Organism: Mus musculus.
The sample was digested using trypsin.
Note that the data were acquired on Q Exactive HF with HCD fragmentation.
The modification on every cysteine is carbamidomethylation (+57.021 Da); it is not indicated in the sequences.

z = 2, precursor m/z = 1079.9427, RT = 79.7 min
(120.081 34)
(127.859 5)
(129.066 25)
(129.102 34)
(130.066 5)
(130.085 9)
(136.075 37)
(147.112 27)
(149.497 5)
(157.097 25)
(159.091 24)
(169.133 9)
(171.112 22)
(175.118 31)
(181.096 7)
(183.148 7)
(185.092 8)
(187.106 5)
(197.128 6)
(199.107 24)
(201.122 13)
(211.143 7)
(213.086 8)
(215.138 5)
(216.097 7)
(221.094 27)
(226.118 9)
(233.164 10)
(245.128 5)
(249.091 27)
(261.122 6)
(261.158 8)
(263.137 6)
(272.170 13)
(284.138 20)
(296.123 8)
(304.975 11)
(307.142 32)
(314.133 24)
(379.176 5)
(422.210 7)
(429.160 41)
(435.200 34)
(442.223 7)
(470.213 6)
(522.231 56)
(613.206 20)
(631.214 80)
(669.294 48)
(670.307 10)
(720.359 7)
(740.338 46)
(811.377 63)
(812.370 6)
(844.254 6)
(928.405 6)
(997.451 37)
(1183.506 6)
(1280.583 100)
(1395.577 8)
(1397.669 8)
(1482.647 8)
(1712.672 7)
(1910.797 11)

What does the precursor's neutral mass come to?
Using (m/z − 1.00728) × 2, the mass is 2157.871 Da.

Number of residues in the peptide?
Residue count: 19.

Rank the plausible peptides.
- M(+15.99)TPTDDSDPWWAAFSGACK	almost certain, 99%

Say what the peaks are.
1280.583 is y(11); 631.214 is int PTDDSD; 811.377 is y(8); 522.231 is y(5); 669.294 is y(6); 740.338 is y(7); 429.160 is int PTDD; 997.451 is y(9); 120.081 is imm F; 129.102 is y(1)-H2O; 435.200 is y(4); 307.142 is y(2); 249.091 is b(2); 221.094 is a(2); 147.112 is y(1); 129.066 is int GA; 314.133 is int PTD; 199.107 is int TP; 159.091 is imm W; 171.112 is int TP-CO; 284.138 is int PW; 1910.797 is y(17); 130.085 is y(1)-NH3; 185.092 is b(2)-CH4SO; 1482.647 is y(13); 213.086 is int DP; 296.123 is int PTD-H2O; 181.096 is int TP-H2O; 216.097 is int SGA